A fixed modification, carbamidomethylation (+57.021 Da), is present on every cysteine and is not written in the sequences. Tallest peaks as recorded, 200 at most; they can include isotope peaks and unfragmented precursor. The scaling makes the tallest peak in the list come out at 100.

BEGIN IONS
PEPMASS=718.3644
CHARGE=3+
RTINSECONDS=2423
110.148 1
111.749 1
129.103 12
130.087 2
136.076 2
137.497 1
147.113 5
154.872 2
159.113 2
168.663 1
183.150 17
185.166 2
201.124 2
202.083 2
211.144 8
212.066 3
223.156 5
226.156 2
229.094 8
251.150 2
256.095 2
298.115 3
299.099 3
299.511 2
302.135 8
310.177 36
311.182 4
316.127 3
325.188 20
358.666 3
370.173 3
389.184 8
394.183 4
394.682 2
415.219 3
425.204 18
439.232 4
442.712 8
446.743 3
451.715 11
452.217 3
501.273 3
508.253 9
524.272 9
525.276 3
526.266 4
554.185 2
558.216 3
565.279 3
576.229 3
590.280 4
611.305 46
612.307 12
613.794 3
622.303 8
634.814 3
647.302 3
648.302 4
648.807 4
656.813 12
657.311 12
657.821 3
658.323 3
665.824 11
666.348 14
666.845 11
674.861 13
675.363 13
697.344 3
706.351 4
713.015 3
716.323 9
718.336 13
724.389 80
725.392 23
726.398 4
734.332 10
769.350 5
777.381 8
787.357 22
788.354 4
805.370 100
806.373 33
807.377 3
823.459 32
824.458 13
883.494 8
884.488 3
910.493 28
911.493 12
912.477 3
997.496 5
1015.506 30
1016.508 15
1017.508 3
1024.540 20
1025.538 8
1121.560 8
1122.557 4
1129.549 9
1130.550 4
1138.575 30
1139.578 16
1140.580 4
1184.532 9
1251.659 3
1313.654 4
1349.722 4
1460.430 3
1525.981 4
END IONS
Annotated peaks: y1 +K at 147.113, y2 +Y at 310.177, y3 +D at 425.204, y4 +V at 524.272, y5 +S at 611.305, y6 +I at 724.389, y7 +V at 823.459, y8 +S at 910.493, y9 +N at 1024.540, y10 +N at 1138.575, y11 +I at 1251.659, y12++ +P at 674.861, b6 at 590.280, b7 +G at 647.302, b8 +S at 734.332, b9 +A at 805.370, b10++ +P at 451.715, b11 +I at 1015.506, b11++ at 508.253, b12 +N at 1129.549, b12++ at 565.279, b13++ +N at 622.303, b14++ +S at 665.824, y1-H2O at 129.103, y1-NH3 at 130.087, y8-H2O++ at 446.743, y10-NH3 at 1121.560, y12-NH3++ at 666.348, b8-H2O at 716.323, b8-H2O++ at 358.666, b9-H2O at 787.357, b9-H2O++ at 394.183, b10-H2O++ at 442.712, b11-H2O at 997.496, b14-H2O++ at 656.813, b15-H2O++ at 706.351, a9 at 777.381, internal-PI-CO at 183.150, internal-IS at 201.124, internal-NS at 202.083, internal-PI at 211.144, internal-NN at 229.094, internal-NNS-H2O at 298.115, internal-SVD at 302.135, internal-NNS at 316.127, internal-PIN at 325.188, internal-ISVD at 415.219, internal-PINN at 439.232, internal-PINNS at 526.266, imm. Y at 136.076, y2 13C at 311.182, b9-H2O++ 13C at 394.682, b10++ 13C at 452.217, y4 13C at 525.276, y5 13C at 612.307, b14-H2O++ 13C at 657.311, y12-NH3++ 13C at 666.845, y12++ 13C at 675.363, y6 13C at 725.392, y6 13C2 at 726.398, b9-H2O 13C at 788.354, b9 13C at 806.373, b9 13C2 at 807.377, y7 13C at 824.458, y8 13C at 911.493, b11 13C at 1016.508, b11 13C2 at 1017.508, y9 13C at 1025.538, y10-NH3 13C at 1122.557, b12 13C at 1130.550, y10 13C at 1139.578, y10 13C2 at 1140.580
First choice: KTSGSEGSAPINNSVISVDYK (99%)
Modifications: none | Elemental formula: C91H149N25O35 | Monoisotopic mass: 2152.0648 Da | Explained intensity: 88% | Bond coverage: 15 of 20 | Protein match: Dual specificity calcium/calmodulin-dependent 3',5'-cyclic nucleotide phosphodiesterase 1C (PDE1C, Q14123) | Protein's organism: Homo sapiens | Observed mass: 2152.071 Da

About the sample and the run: The biological source of the sample is Homo sapiens. Spectra were acquired by HCD fragmentation.